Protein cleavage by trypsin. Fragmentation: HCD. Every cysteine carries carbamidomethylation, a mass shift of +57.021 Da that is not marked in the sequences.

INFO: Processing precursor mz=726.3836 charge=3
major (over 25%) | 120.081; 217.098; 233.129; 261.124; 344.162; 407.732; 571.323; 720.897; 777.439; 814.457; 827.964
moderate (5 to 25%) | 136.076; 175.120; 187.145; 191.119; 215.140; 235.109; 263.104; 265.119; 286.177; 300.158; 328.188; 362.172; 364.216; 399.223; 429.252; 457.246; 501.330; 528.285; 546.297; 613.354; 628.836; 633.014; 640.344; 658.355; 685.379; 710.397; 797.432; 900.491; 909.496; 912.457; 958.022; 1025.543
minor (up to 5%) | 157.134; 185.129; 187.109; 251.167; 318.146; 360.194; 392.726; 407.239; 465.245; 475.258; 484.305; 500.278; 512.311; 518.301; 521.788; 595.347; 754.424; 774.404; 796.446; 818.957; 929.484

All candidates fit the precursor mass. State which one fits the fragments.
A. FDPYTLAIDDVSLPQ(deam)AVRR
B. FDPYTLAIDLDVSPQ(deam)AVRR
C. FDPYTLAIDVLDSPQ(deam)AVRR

C = FDPYTLAIDVLDSPQ(deam)AVRR. Compare the matched b and y ions: 13 for A, 15 for B and 18 for C.

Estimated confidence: secure, 99%
What each peak is:
407.73	y7++
233.13	internal-PY-CO
571.32	y10++
827.96	y15++
814.46	y7+
720.90	y13++
120.08	immonium F
261.12	internal-PY
777.44	y14++
344.16	internal-PYT-H2O
685.38	y12++
362.17	internal-PYT
175.12	y1+
909.50	y16++
136.08	immonium Y
235.11	a2+
958.02	y17++
628.84	y11++
263.10	b2+
501.33	y4+
797.43	y7-NH3+
286.18	internal-TLA
399.22	y7-NH3++
300.16	internal-AID
900.49	y16-H2O++
546.30	internal-PYTLA
912.46	y8-NH3+
215.14	internal-TL
187.15	internal-TL-CO
710.40	y6-NH3+
265.12	internal-YT
328.19	internal-IDV
364.22	y6++
1025.54	y9-NH3+
521.79	y9++
796.45	y7-H2O+
157.13	internal-LA-CO
484.31	y4-NH3+
465.25	y8++
251.17	y4++
185.13	internal-LA
818.96	y15-H2O++
475.26	internal-PYTL
929.48	y8+